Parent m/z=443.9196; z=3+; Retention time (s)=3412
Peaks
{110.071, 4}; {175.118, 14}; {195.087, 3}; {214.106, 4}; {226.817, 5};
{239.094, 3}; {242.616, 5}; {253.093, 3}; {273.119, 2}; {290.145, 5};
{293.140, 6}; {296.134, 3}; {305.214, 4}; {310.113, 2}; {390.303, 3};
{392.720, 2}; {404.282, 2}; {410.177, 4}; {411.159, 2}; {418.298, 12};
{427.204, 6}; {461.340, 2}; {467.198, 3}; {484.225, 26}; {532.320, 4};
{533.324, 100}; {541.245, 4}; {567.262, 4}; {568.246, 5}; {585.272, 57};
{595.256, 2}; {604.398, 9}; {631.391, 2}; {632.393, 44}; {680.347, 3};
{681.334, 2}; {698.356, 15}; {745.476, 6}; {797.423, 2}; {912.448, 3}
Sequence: (+304.21)-LDVLTGHDR
ID confidence: 99%
Modified residues: a TMTpro tag on the N-terminus; Monoisotopic mass: 1328.7373 Da; Bond coverage: 8 of 8; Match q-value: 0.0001; Organism: Bdellovibrio bacteriovorus
Fragment ions:
110.071  Imm-H
175.118  y1
195.087  GH internal
214.106  y3++
242.616  y4++
253.093  HD internal
273.119  y2-NH3
290.145  y2
293.140  y5++
296.134  TGH internal
305.214  whole tag
310.113  GHD internal
390.303  a1
410.177  y3-NH3
411.159  TGHD internal
418.298  b1
427.204  y3
467.198  y4-NH3
484.225  y4
533.324  b2
567.262  y5-H2O
568.246  y5-NH3
585.272  y5
604.398  a3
632.393  b3
680.347  y6-H2O
681.334  y6-NH3
698.356  y6
745.476  b4
797.423  y7
912.448  y8

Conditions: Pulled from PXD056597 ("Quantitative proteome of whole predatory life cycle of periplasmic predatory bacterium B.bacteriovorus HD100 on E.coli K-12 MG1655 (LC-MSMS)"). The sample comes from Bdellovibrio bacteriovorus HD100. Protein cleavage by trypsin. Mass spectrometer used: Orbitrap Fusion Lumos.